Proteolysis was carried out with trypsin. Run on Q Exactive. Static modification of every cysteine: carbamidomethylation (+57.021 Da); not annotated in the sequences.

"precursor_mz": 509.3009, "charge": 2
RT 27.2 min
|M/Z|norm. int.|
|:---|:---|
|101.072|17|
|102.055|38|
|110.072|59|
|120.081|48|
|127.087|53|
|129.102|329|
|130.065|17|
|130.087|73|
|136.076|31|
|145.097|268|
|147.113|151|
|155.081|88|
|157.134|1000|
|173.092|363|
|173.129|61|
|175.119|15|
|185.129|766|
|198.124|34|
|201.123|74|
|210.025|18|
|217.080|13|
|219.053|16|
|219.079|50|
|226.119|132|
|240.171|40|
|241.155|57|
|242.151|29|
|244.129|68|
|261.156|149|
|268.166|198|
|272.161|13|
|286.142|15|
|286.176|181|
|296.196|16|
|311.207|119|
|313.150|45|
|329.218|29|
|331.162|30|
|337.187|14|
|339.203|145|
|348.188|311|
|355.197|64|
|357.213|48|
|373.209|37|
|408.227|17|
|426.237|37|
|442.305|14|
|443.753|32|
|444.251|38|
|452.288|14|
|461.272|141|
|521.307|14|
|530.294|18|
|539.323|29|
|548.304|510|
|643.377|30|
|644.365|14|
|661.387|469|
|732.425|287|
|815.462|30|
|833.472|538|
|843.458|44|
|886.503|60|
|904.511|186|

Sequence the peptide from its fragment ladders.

A precursor at m/z 509.3009 with charge 2+ means a neutral mass of 1016.587 Da.

y series, read from the C-terminus, starting from water plus a proton (19.018):
y1 147.113: +128.095 = K
y2 261.156: +114.043 = N
y3 348.188: +87.032 = S
y4 461.272: +113.084 = L/I
y5 548.304: +87.032 = S
y6 661.387: +113.083 = L/I
y7 732.425: +71.038 = A
y8 833.472: +101.047 = T
y9 904.511: +71.039 = A
From the last y ion to the whole peptide (MH+): 113.08 = L/I

The b ions, taken from the N-terminus, build up from a proton (1.007):
b2 185.129: +184.122 = possibly A + L/I (order not shown)
b3 286.176: +101.047 = T
b4 357.213: +71.037 = A

The matching peptide is LATALSLSNK; 1016.587 Da is its calculated mass. Note that the steps do not separate L from I.

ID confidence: high, 99%
Peak annotations: 129.102 y1-H2O; 130.087 y1-NH3; 145.097 int(AT-CO); 147.113 y1; 155.081 int(AT-H2O); 157.134 a2; 173.092 int(AT); 173.129 int(LS-CO); 185.129 b2; 201.123 int(LS); 244.129 y2-NH3; 261.156 y2; 268.166 b3-H2O; 272.161 int(ALS); 286.176 b3; 329.218 a4; 331.162 y3-NH3; 339.203 b4-H2O; 348.188 y3; 357.213 b4; 373.209 int(TALS); 443.753 y9-H2O++; 452.288 b5-H2O; 461.272 y4; 530.294 y5-H2O; 539.323 b6-H2O; 548.304 y5; 643.377 y6-H2O; 644.365 y6-NH3; 661.387 y6; 732.425 y7; 815.462 y8-H2O; 833.472 y8; 886.503 y9-H2O; 904.511 y9